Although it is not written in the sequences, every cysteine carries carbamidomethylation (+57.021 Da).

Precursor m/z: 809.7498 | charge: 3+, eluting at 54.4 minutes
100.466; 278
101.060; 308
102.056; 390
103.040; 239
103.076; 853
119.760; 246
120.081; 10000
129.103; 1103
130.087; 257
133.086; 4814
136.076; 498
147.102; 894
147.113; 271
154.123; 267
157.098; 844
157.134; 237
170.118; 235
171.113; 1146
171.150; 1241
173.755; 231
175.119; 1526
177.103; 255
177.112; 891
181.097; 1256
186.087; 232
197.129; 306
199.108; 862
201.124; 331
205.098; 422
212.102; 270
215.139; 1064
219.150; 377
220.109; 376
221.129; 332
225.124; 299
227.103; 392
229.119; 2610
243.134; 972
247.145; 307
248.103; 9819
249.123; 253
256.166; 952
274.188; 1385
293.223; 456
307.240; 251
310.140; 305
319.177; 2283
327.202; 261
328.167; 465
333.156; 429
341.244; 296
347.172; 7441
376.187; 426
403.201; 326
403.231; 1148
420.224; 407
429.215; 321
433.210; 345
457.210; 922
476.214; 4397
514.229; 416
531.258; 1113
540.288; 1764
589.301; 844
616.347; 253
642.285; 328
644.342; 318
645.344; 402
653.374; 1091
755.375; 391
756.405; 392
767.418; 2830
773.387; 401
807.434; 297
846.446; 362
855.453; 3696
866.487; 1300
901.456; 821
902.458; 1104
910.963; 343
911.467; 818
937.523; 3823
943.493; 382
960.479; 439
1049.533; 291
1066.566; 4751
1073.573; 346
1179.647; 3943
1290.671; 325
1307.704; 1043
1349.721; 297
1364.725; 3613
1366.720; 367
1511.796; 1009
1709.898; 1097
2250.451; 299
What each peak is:
imm(E): 102.056
imm(F): 120.081
internal AV: 171.113
y1: 175.119
internal FG-28: 177.103
internal PT-18: 181.097
internal GQ: 186.087
internal PT: 199.108
internal VE-28: 201.124
internal FG: 205.098
internal EI-28: 215.139
internal FV-28: 219.150
a2: 220.109
internal TF-28: 221.129
internal EI-18: 225.124
internal EP: 227.103
internal VE: 229.119
internal EI: 243.134
internal FV: 247.145
b2: 248.103
internal TF: 249.123
y2: 274.188
a3: 319.177
internal VNL: 327.202
internal FGQ: 333.156
b3: 347.172
internal FVE: 376.187
internal PTFG: 403.201
y3: 403.231
b4: 476.214
internal PTFGQ: 531.258
y4: 540.288
b5: 589.301
internal PTFGQL: 644.342
y5: 653.374
y13^2+: 756.405
y6: 767.418
y15-18^2+: 846.446
y15^2+: 855.453
y7: 866.487
y16-18^2+: 910.963
y16-17^2+: 911.467
y8: 937.523
y9-17: 1049.533
y9: 1066.566
y10: 1179.647
y11-17: 1290.671
y11: 1307.704
y12: 1364.725
y13: 1511.796
y15: 1709.898
Best candidate: [+43.0058]-GFVEIEPTFGQLEAVNLHEVR
Conf.: 90%
Chemical formula: C109H167N29O34
Monoisotopic mass: 2426.2230 Da
Protein: Platelet-derived growth factor receptor alpha (Pdgfra, P26618)
Protein positions: 313-333
Observed mass: 2426.228 Da
Order taken from the database: G1-F2, P7-T8

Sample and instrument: Organism(s): Mus musculus. Sample conditions: strain: NIH3T3; material: cell lysate; extract: biotinylated 20(S)-hydroxycholesterol probe pulldown. Enzyme: trypsin. These are HCD spectra.